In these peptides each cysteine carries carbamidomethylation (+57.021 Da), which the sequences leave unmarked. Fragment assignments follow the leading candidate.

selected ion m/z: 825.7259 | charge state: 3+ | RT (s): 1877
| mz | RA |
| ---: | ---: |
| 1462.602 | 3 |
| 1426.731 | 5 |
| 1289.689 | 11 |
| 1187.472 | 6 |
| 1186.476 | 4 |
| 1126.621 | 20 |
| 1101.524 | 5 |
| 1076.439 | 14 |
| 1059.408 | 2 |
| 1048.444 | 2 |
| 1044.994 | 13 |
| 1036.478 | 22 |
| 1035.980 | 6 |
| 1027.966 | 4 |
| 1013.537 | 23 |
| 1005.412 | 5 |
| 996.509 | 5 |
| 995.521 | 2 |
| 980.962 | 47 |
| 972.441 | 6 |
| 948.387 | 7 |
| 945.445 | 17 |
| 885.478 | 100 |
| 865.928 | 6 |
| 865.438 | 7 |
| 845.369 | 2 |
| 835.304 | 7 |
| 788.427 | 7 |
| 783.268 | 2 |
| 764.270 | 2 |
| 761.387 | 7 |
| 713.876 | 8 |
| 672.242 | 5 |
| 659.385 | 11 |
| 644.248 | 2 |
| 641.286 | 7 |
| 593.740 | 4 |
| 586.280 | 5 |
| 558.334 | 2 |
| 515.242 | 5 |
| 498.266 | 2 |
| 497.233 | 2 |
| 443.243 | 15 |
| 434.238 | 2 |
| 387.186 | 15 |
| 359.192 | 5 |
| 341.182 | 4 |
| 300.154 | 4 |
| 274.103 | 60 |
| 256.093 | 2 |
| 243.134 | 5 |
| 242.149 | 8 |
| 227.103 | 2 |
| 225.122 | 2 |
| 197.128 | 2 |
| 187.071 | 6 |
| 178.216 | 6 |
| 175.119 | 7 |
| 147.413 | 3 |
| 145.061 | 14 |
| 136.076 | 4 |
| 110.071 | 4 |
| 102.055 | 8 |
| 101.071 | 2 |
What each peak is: 175.119 = y1 +R | 558.334 = y5 | 659.385 = y6 +T | 788.427 = y7 +E | 885.478 = y8 +P | 443.243 = y8^2 | 1013.537 = y9 +Q | 1126.621 = y10 +L | 1289.689 = y11 +Y | 1426.731 = y12 +H | 713.876 = y12^2 | 865.438 = y15^2 +SSE | 945.445 = y16^2 +C | 980.962 = y17^2 +A | 1044.994 = y18^2 +Q | 1101.524 = y19^2 +L | 145.061 = b2 +SG | 274.103 = b3 +E | 387.186 = b4 +L | 515.242 = b5 +Q | 586.280 = b6 +A | 1186.476 = b11 | 593.740 = b11^2 | 434.238 = y8-H2O^2 | 995.521 = y9-H2O | 996.509 = y9-NH3 | 498.266 = y9-H2O^2 | 972.441 = y17-NH3^2 | 1036.478 = y18-NH3^2 | 256.093 = b3-H2O | 497.233 = b5-H2O | 359.192 = a4 | 187.071 = GE internal | 225.122 = EL-H2O internal | 227.103 = PE internal | 242.149 = LQ internal | 243.134 = EL internal | 300.154 = GEL internal | 101.071 = Imm-Q | 102.055 = Imm-E | 110.071 = Imm-H | 136.076 = Imm-Y | 865.928 = y15^2 M+1
Rank 1: SGELQACSSEHYLQPETNGVIR
How sure: confident, 99%
Modified residues: only the fixed ones
Precursor mass error: +2.5 ppm
Explained intensity: 83%
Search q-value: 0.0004
Residues the ladder does not order: S1-G2, S8-E10, N18-I21

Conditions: Experimental condition: run type: standard; material: synthetic tryptic peptide pool. Instrument and fragmentation method: Orbitrap Fusion ETD, HCD. Material: synthetic peptides.